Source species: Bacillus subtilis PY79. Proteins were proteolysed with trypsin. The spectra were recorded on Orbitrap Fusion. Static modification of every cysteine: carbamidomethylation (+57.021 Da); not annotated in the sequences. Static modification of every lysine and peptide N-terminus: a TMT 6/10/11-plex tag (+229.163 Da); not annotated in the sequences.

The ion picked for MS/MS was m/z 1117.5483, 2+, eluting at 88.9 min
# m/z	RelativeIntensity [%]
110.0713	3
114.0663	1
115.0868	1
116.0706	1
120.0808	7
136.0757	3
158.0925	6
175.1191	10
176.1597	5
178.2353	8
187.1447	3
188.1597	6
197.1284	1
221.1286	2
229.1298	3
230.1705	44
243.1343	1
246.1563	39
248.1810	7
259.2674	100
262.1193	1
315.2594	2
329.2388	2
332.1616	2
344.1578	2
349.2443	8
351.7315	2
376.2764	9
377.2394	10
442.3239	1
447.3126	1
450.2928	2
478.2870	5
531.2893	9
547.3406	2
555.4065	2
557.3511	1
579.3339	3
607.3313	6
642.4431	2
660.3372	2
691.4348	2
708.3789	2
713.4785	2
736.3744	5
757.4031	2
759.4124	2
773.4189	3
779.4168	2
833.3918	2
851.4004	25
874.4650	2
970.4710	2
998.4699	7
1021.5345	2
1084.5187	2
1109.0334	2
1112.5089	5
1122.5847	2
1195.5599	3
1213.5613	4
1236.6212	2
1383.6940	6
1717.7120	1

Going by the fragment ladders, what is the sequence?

The precursor at m/z 1117.5483 with charge 2+ has a neutral mass of 2233.082 Da.

y series (read from the C-terminus; start 19.018, water plus a proton):
y1 175.1191: +156.1013 = R
y2 246.1563: +71.0372 = A
y? 531.2893: +285.1330 = a gap that fits E + R, or V + W (order open)
y? 660.3372: +129.0479 = E
y? 773.4189: +113.0817 = L/I
y? 874.4650: +101.0461 = T
y? 1021.5345: +147.0695 = F
y? 1122.5847: +101.0502 = T
y? 1236.6212: +114.0365 = N
y? 1383.6940: +147.0728 = F
Beyond the last y ion, up to the whole peptide (MH+): 850.40 = a stretch of undetermined residues

Reading the b ions from the N-terminus, with a proton (1.007) as the start:
b1 377.2394: +376.2321 = F with the terminal +229.16
b2 478.2870: +101.0476 = T
b3 607.3313: +129.0443 = E
b4 736.3744: +129.0431 = E
b5 851.4004: +115.0260 = D
b6 998.4699: +147.0695 = F
b7 1112.5089: +114.0390 = N
b8 1213.5613: +101.0524 = T

What the steps support is FTEEDFNTFTLE{285.1330}AR; they leave the rest open. Each L may be isoleucine.

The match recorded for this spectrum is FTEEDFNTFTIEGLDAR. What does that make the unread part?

GLD accounts for the 285.1330 gap (calc. 285.132).
Total: 2233.074 Da calculated, 2233.082 Da from the precursor.

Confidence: 99%
Peak assignments: 230.1705 = cleaved tag, 246.1563 = y2+, 851.4004 = b5+, 175.1191 = y1+, 377.2394 = b1+, 531.2893 = y5+, 349.2443 = a1+, 998.4699 = b6+, 120.0808 = imm F, 1383.6940 = y12+, 607.3313 = b3+, 158.0925 = y1-NH3+, 736.3744 = b4+, 478.2870 = b2+, 1112.5089 = b7+, 1213.5613 = b8+, 229.1298 = y2-NH3+, 579.3339 = a3+, 1195.5599 = b8-H2O+, 773.4189 = y7+, 660.3372 = y6+, 708.3789 = a4+, 450.2928 = a2+, 970.4710 = a6+, 1236.6212 = y11+, 874.4650 = y8+, 1122.5847 = y10+, 1109.0334 = precursor-NH3++, 1021.5345 = y9+, 344.1578 = y3-NH3+, 1084.5187 = a7+, 833.3918 = b5-H2O+, 262.1193 = FN internal, 243.1343 = IE internal